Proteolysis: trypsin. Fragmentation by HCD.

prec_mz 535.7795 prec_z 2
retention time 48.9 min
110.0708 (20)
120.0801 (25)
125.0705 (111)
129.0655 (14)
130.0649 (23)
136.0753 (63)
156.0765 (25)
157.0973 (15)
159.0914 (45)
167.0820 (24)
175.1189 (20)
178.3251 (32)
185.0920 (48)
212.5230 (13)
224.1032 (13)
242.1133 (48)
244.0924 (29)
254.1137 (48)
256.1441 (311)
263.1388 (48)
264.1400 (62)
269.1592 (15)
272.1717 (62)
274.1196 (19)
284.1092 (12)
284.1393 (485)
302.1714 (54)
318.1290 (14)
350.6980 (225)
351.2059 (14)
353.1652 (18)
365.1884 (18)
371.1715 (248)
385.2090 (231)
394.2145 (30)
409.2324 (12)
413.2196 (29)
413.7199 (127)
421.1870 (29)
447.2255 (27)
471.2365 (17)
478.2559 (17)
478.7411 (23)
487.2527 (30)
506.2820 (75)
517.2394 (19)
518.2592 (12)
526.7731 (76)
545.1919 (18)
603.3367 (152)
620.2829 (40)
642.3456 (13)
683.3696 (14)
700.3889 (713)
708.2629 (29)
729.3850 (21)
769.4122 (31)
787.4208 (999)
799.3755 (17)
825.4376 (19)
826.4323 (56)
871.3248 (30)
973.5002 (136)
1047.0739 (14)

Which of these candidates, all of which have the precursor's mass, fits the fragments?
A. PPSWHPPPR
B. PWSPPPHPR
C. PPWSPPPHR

Option: B; peptide: PWSPPPHPR.

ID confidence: 0.99
Annotation:
  110.0708 Imm-H
  157.0973 int(SP-CO)
  159.0914 Imm-W
  167.0820 int(SP-H2O)
  175.1189 y1
  185.0920 int(SP)
  256.1441 a2
  272.1717 y2
  274.1196 int(WS)
  284.1393 b2
  302.1714 y5(2+)
  350.6980 y6(2+)
  371.1715 b3
  385.2090 y7-H2O(2+)
  394.2145 y7(2+)
  409.2324 y3
  478.7411 y8-NH3(2+)
  487.2527 y8(2+)
  506.2820 y4
  526.7731 p-H2O(2+)
  603.3367 y5
  700.3889 y6
  769.4122 y7-H2O
  787.4208 y7
  973.5002 y8